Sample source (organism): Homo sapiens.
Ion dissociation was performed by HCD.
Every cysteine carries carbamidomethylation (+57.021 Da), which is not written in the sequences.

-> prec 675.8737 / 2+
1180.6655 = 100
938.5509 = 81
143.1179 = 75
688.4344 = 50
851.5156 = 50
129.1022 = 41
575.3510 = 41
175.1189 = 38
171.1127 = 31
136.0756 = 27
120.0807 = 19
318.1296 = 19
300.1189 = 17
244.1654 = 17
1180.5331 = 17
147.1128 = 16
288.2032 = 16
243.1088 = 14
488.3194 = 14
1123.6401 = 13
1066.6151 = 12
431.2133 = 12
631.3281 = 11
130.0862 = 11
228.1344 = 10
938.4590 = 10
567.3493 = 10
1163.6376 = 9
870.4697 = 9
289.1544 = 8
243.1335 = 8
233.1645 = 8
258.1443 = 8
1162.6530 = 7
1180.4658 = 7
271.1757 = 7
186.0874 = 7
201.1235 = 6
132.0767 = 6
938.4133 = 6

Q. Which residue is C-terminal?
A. R, that is, arginine.

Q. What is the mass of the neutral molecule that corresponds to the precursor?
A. Evaluating 2 × (m/z − 1.00728) gives 1349.733 Da.

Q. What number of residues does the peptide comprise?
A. A total of 13 residues.

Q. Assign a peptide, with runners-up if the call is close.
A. AVGGQSYLSSILR (0.99)

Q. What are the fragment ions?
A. 136.0756 is immonium Y, 143.1179 is a2, 171.1127 is b2, 175.1189 is y1, 228.1344 is b3, 243.1088 is int GGQ, 271.1757 is y2-NH3, 288.2032 is y2, 488.3194 is y4, 575.3510 is y5, 688.4344 is y6

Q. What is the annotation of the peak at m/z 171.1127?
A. m/z 171.1127 corresponds to b2, i.e. the first 2 residues (AV), charge 1+.

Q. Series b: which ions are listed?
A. b2 and b3.

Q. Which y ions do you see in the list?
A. y1, y2, y4, y5 and y6.